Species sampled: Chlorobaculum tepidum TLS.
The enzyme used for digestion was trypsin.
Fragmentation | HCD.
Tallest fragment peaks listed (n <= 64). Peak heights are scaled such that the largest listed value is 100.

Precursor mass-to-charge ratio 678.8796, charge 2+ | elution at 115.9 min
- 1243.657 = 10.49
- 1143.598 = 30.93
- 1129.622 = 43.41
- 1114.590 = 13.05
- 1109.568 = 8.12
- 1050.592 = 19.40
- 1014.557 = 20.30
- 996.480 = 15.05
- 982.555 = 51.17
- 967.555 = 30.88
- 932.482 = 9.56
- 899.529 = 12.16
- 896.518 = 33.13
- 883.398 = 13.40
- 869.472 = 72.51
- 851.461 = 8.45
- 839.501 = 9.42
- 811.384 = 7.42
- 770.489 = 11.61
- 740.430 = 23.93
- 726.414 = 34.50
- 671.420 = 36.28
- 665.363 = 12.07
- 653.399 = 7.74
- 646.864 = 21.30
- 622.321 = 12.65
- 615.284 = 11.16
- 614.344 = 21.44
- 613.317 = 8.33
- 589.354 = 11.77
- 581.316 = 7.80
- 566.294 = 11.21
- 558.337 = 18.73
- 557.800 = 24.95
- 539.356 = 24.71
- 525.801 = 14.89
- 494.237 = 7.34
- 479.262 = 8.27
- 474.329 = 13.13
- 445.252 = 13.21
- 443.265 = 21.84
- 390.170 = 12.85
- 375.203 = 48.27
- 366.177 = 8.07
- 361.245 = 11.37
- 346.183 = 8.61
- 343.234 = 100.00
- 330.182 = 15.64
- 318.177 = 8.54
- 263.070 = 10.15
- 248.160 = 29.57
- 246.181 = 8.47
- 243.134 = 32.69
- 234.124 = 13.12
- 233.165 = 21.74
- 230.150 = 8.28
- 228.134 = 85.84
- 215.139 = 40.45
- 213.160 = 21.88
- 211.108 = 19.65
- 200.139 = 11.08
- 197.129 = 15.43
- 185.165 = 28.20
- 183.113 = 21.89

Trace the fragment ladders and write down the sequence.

For precursor m/z 678.8796 and charge 2+: neutral mass 1355.745 Da.

Take water plus a proton (19.018) as the start and read the y series from the C-terminus:
y2 246.181: +227.163 = possibly K + V (order not shown)
y3 343.234: +97.053 = P
y5 539.356: +196.122 = possibly P + V (order not shown)
y6 653.399: +114.043 = N
y7 740.430: +87.031 = S
y8 869.472: +129.042 = E
y9 982.555: +113.083 = L/I
y10 1129.622: +147.067 = F
y11 1243.657: +114.035 = N
MH+ - last y ion: 113.09 = L/I

Here is the b series, read from the N-terminus and starting from a proton (1.007):
b2 228.134: +227.127 = possibly A + R, or L/I + N, or Q + V (order not shown)
b3 375.203: +147.069 = F

What the steps support is LNFLESN[196.122 Da]P[227.163 Da]; they leave the rest open. I and L are not distinguished.

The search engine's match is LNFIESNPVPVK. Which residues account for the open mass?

The gap of 196.122 is PV, calculated 196.121.
The gap of 227.163 is VK, calculated 227.163.
Calculated mass 1355.745 Da; observed 1355.745 Da.

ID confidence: 99%
Assigned peaks: 246.181 [y2]; 343.234 [y3]; 539.356 [y5]; 653.399 [y6]; 740.430 [y7]; 869.472 [y8]; 982.555 [y9]; 1129.622 [y10]; 1243.657 [y11]; 228.134 [b2]; 375.203 [b3]; 851.461 [y8-H2O]; 211.108 [b2-NH3]; 200.139 [a2]
Probable second peptide in the scan: VLEDEVLLVNGR, 2+, precursor 678.38. Ions: 213.160 [b2]; 346.183 [y3]; 445.252 [y4]; 558.337 [y5]; 671.420 [y6]; 770.489 [y7]; 899.529 [y8]; 1014.557 [y9]; 1143.598 [y10]